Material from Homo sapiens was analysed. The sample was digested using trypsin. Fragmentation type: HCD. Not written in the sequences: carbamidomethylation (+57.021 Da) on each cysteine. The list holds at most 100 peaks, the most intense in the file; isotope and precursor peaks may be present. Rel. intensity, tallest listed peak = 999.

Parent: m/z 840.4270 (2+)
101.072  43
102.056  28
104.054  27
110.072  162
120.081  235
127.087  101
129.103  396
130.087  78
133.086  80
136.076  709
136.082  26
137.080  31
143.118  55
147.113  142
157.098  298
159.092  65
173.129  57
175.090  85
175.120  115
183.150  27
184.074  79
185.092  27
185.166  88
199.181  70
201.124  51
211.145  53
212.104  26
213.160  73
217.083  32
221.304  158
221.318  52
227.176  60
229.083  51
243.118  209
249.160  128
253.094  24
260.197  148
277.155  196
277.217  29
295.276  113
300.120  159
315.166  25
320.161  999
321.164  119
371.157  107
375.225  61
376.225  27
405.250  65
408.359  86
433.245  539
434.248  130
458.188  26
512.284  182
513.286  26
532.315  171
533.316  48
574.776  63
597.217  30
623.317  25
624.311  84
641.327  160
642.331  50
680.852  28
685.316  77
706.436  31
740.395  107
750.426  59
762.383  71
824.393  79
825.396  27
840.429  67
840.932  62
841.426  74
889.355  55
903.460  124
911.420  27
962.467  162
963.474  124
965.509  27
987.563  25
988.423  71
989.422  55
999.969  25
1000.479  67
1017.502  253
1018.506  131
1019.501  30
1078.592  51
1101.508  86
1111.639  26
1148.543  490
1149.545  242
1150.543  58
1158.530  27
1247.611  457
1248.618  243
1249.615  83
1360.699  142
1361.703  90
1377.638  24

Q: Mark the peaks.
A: {"102.056": "immonium E", "104.054": "immonium M", "110.072": "immonium H", "129.103": "a1", "130.087": "y1-NH3", "136.076": "immonium Y", "137.080": "immonium Y 13C", "147.113": "y1", "157.098": "b1", "185.166": "IV-CO internal", "213.160": "IV internal", "249.160": "YI-CO internal", "253.094": "HD internal", "260.197": "y2", "277.155": "YI internal", "320.161": "b2", "321.164": "b2 13C", "375.225": "y3", "376.225": "YIV internal", "405.250": "a3", "433.245": "b3", "434.248": "b3 13C", "512.284": "y4", "513.286": "y4 13C", "532.315": "b4", "533.316": "b4 13C", "574.776": "y9++", "623.317": "y5-H2O", "624.311": "y10++", "641.327": "y5", "642.331": "y5 13C", "680.852": "y11++", "740.395": "y6", "762.383": "y12++", "840.429": "precursor++", "840.932": "precursor++ 13C", "903.460": "y7", "1000.479": "y8-NH3", "1017.502": "y8", "1018.506": "y8 13C", "1019.501": "y8 13C2", "1148.543": "y9", "1149.545": "y9 13C", "1150.543": "y9 13C2", "1247.611": "y10", "1248.618": "y10 13C", "1249.615": "y10 13C2", "1360.699": "y11", "1361.703": "y11 13C"}

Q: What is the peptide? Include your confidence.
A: [Carbamyl]-IYIVMNYVEHDLK (high)

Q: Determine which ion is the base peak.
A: What appears at m/z 320.161 is b2, namely the first 2 residues (IY), charge 1+.

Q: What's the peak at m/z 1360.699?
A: For m/z 1360.699, the assignment is y11: the last 11 residues (IVMNYVEHDLK), charge 1+.

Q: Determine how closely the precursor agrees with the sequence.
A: Expected m/z 840.4267; deviation +0.3 ppm.